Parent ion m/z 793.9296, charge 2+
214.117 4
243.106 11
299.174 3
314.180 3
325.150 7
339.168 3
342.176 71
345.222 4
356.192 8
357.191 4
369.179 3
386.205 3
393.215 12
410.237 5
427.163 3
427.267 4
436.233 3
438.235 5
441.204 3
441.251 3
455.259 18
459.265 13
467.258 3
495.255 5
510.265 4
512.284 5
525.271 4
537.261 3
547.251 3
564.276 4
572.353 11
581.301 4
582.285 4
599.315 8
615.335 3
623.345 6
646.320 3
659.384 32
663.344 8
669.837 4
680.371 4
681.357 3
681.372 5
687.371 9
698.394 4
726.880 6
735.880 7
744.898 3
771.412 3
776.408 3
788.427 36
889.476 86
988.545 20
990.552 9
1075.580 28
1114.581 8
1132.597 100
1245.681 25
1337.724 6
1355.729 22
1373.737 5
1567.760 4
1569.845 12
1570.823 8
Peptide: VNQIGSVTESLNAVR
Confidence: 98%
Theoretical neutral mass: 1585.8424 Da | Error: +1.4 ppm | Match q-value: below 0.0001 | From protein: Enolase 1-1 (eno101, P40370) | Location: 346-360 | Protein's organism: Schizosaccharomyces pombe | Residues the ladder does not order: V1-N2, A13-R15
Peak identities: y11 1132.597, y8 889.476, b3 342.176, y7 788.427, y6 659.384, y10 1075.580, y12 1245.681, y13-18 1355.729, y9 988.545, b4 455.259, y4 459.265, y5 572.353, y13(2+) 687.371, b6 599.315, y11-18 1114.581, int. NQI 356.192, y14-17(2+) 735.880, b3-17 325.150, y12(2+) 623.345, b4-17 438.235, b5 512.284, y13 1373.737, b5-17 495.255, b7 698.394, b6-18 581.301, b7-18 680.371, y3 345.222, a4 427.267, b2 214.117, b6-17 582.285, int. QIG 299.174, a3 314.180, b7-17 681.357, y8-18(2+) 436.233, y7-17(2+) 386.205

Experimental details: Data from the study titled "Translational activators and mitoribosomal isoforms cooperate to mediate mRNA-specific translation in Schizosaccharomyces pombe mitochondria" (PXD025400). Sampled organism(s): Schizosaccharomyces pombe 927. Sample details: material: mitochondria; extract: anti-cMyc immunoprecipitate. Proteolysis: trypsin. The peptides were measured on timsTOF Pro.